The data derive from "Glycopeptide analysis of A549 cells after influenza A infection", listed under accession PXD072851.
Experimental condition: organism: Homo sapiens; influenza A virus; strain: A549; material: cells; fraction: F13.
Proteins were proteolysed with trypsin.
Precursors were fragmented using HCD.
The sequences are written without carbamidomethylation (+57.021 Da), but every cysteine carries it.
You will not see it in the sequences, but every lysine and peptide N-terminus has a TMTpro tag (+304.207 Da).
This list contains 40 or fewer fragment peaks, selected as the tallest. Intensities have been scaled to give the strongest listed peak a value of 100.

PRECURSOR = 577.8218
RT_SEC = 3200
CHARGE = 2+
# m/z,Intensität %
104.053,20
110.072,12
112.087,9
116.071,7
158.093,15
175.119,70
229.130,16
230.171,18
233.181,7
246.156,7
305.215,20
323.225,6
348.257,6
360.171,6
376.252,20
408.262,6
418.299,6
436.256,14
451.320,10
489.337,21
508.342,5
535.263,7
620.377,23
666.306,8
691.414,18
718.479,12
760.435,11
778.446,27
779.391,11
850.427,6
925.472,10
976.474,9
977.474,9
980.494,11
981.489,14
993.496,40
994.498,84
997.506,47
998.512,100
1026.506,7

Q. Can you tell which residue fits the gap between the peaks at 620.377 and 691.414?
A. Between the peaks lies a gap of 71.037, matching alanine (A), for which the residue mass is 71.037.

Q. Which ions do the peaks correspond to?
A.
- M immonium, 104.053
- R-NH3 immonium, 112.087
- y1-NH3+, 158.093
- y1+, 175.119
- y2-NH3+, 229.130
- y2+, 246.156
- tag ion, 305.215
- a1+, 348.257
- y3-NH3+, 360.171
- b1+, 376.252
- b2+, 489.337
- y5+, 535.263
- b3+, 620.377
- y6+, 666.306
- b4+, 691.414
- b5-H2O+, 760.435
- b5+, 778.446
- y7+, 779.391

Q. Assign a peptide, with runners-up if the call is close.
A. ALMASMAR - 99%

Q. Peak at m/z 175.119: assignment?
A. Ion y1+ is the peak at m/z 175.119: the last residue (R), charge 1+.